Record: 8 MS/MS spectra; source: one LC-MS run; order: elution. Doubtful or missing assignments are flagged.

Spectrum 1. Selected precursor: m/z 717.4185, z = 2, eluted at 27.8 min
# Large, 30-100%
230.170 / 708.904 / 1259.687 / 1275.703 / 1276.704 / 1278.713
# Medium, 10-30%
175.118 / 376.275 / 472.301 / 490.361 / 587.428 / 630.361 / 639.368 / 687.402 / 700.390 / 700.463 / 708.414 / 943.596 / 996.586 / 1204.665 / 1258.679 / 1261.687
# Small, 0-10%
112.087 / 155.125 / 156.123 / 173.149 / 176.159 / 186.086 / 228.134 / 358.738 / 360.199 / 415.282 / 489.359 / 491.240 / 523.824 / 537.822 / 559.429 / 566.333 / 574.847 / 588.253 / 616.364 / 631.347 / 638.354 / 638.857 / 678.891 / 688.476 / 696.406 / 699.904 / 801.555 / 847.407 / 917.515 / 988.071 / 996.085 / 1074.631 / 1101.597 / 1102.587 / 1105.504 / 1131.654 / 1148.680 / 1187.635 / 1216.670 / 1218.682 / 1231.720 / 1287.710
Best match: [TMT6plex]-K[TMT6plex]ELNMGQR
Confidence: 0.95
Theoretical neutral mass: 1432.8226 Da; Observed mass: 1432.822 Da
Fragment matches: immonium R-NH3 = 112.087; y1 = 175.118; tag ion = 230.170; y3 = 360.199; b4^2 = 472.301; y4 = 491.240; b5^2 = 537.822; a1 = 559.429; b6^2 = 566.333; b1 = 587.428; y5-NH3 = 588.253; b7^2 = 630.361; a2 = 688.476; precursor-H2O^2 = 708.414; precursor-NH3^2 = 708.904; a3 = 801.555; y7 = 847.407; b4 = 943.596; b5 = 1074.631; b6 = 1131.654

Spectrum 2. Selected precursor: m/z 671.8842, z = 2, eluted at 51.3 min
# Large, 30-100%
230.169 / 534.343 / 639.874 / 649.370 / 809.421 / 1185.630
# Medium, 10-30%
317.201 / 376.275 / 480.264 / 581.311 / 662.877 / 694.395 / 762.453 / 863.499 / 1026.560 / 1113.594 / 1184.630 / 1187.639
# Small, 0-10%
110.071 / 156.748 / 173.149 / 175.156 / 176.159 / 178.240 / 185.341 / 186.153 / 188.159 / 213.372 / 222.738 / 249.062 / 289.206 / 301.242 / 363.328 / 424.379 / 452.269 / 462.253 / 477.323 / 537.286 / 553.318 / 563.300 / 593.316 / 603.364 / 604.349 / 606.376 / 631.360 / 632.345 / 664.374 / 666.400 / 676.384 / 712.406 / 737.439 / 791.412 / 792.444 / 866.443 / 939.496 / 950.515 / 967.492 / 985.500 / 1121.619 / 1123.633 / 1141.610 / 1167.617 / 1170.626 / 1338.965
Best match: not identified
Observed mass: 1341.754 Da

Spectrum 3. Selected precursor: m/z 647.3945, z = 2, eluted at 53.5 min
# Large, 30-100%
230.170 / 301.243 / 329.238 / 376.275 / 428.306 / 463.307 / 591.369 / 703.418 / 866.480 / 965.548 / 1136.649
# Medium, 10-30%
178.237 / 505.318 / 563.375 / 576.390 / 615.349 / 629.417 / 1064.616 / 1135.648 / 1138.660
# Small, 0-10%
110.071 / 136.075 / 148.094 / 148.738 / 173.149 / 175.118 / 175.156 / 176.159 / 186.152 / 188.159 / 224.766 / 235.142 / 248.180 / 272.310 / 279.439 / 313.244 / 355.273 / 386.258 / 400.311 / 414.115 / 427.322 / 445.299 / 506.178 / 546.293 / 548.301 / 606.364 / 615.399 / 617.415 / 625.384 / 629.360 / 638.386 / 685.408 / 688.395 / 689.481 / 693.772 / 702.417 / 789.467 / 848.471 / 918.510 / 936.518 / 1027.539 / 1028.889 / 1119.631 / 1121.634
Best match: no confident match
Observed mass: 1292.774 Da

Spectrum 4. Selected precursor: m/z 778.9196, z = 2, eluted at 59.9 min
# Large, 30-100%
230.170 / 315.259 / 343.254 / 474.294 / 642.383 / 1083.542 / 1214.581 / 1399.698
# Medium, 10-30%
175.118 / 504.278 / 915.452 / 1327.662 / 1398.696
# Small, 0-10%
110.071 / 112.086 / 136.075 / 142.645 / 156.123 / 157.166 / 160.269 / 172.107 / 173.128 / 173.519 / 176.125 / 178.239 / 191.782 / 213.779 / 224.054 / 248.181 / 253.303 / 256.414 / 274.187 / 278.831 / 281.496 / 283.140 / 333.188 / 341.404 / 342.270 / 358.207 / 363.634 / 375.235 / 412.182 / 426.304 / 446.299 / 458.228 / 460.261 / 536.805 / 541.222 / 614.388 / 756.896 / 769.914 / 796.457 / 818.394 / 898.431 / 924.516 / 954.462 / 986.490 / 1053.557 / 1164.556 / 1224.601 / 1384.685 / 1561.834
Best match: no peptide assigned
Observed mass: 1555.825 Da

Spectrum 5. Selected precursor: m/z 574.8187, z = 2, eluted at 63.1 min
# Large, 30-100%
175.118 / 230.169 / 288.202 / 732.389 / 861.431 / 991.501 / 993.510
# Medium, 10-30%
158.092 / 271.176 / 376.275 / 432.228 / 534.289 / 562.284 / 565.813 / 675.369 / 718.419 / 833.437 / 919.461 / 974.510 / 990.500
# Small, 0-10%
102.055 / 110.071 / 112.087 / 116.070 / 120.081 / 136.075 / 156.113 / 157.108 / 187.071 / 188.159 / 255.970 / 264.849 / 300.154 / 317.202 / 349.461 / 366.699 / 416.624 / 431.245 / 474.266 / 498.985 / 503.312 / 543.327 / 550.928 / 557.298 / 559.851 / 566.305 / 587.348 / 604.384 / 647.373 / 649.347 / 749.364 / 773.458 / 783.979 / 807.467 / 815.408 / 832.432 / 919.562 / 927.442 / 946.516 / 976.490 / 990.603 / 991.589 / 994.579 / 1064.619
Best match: none found
Observed mass: 1147.623 Da

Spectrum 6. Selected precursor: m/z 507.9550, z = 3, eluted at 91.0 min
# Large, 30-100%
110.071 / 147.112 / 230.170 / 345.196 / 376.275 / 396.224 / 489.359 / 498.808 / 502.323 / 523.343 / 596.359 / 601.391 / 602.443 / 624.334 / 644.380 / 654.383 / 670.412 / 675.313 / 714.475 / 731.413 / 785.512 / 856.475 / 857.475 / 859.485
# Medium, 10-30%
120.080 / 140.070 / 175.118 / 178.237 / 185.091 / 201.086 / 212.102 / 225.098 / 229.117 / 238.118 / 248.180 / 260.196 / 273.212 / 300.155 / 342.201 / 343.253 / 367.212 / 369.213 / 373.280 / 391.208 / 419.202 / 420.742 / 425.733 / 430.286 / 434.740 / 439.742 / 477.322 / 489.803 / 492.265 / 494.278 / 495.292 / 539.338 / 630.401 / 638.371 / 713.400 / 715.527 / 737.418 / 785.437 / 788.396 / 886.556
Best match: unidentified
Observed mass: 1520.843 Da

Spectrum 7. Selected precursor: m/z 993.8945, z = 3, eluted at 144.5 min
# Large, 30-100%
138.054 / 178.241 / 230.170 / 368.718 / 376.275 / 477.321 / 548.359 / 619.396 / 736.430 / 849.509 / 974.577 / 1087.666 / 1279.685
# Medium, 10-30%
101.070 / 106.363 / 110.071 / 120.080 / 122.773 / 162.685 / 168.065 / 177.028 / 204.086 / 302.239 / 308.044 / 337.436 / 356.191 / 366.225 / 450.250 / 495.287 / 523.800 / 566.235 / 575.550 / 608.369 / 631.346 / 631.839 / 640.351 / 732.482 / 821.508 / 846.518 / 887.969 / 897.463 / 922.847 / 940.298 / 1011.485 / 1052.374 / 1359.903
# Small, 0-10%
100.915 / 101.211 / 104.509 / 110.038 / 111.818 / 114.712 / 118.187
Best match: unassigned
Observed mass: 2978.662 Da

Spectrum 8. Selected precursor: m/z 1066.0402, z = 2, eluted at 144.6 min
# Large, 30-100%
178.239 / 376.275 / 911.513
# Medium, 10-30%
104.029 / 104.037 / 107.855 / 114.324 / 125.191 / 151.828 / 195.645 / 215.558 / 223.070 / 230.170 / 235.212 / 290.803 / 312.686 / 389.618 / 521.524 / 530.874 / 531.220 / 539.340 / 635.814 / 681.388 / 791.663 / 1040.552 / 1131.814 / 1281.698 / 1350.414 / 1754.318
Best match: none found
Observed mass: 2130.066 Da

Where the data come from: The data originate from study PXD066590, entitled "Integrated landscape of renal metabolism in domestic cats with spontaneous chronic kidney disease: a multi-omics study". The sample was obtained from Felis catus. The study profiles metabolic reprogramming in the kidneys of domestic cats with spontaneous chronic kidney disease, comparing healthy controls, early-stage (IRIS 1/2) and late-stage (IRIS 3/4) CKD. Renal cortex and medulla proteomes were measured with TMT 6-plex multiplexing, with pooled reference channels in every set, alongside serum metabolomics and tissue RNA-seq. Protease: trypsin. Spectra from Orbitrap Fusion Lumos.